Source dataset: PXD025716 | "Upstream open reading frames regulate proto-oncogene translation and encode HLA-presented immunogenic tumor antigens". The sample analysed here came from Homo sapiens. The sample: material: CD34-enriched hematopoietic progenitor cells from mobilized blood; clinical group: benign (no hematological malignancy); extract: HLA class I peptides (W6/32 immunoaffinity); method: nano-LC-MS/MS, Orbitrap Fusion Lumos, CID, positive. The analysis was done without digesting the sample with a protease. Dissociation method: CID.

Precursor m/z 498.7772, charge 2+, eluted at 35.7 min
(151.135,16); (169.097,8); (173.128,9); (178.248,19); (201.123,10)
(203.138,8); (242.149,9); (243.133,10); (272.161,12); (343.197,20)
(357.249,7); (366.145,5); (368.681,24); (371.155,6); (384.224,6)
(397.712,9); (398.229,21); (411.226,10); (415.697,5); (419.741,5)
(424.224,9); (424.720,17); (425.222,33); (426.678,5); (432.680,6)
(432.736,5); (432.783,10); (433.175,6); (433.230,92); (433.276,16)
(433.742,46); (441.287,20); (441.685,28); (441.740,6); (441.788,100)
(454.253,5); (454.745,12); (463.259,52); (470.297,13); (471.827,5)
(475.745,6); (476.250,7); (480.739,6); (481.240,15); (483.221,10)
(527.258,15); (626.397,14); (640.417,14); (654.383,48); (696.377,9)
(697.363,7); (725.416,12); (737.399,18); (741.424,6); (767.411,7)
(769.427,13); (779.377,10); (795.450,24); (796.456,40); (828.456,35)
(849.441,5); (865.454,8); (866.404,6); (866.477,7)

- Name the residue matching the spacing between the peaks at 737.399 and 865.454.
  The step is 128.055; glutamine (Q) has residue mass 128.059 and matches it.

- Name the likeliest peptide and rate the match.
  APSDRPLQL
Estimated probability: 99%

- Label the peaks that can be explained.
  433.230 = b8++, 463.259 = y8++, 828.456 = y7, 737.399 = b7, 424.720 = b8-NH3++, 527.258 = b5, 626.397 = y5, 470.297 = y4, 454.745 = y8-NH3++, 243.133 = y2-NH3, 424.224 = b8-H2O++, 242.149 = y2-H2O, 169.097 = b2, 865.454 = b8, 371.155 = b4, 741.424 = y6, 454.253 = y8-H2O++

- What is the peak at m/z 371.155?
  The signal at m/z 371.155 corresponds to b4, namely the first 4 residues (APSD), charge 1+.

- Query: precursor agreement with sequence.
  Theoretical m/z = 498.7773, thus error = -0.1 ppm.